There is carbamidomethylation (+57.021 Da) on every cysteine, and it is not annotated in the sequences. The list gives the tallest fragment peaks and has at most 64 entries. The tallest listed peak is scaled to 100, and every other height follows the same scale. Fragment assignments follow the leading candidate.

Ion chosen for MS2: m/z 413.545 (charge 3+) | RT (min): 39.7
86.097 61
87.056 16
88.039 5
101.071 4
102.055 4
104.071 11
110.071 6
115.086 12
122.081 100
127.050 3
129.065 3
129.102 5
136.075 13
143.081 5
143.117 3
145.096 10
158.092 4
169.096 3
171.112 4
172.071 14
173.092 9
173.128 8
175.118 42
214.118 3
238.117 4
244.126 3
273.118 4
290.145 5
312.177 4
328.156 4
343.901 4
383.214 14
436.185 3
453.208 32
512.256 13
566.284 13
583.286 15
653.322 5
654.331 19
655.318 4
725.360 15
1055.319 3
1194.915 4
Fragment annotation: y1 (175.12), y2 (312.18), y3 (383.21), y4 (512.26), y5 (583.29), y6 (654.33), y7 (725.36), b2 (172.07), y1-NH3 (158.09), a1 (87.06), internal-AA-CO (115.09), internal-AA (143.08), internal-GL-CO (143.12), internal-TA-CO (145.10), internal-GL (171.11), internal-TA (173.09), internal-AAA (214.12), imm(L/I) (86.10), imm(E) (102.06), imm(H) (110.07)
Call: NGGLTAAAAEAHR
Certainty: very high
PTMs: none | Chemical formula: C50H83N19O18 | Backbone bonds with an ion: 8 of 12 | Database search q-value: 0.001 | Order taken from the database: N1-G2, G3-A6

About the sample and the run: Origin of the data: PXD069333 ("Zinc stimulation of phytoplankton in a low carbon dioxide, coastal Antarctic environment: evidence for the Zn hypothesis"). Biomass on GFF filters; SDS extraction with 95 °C heating, reduction, alkylation, trypsin digestion; 2 µg injected on UltiMate 3000 RSLCnano with online two-dimensional active modulation, Orbitrap Fusion DDA, 240 min; some runs repeated with high AGC target. The sample: organism: marine phytoplankton community (marine metagenome); material: seawater particulate biomass on GFF filter; setting: coastal Antarctic surface ocean, shipboard incubation; treatment: iron + zinc. Enzymatic digestion was performed using trypsin. Instrument | Orbitrap Fusion.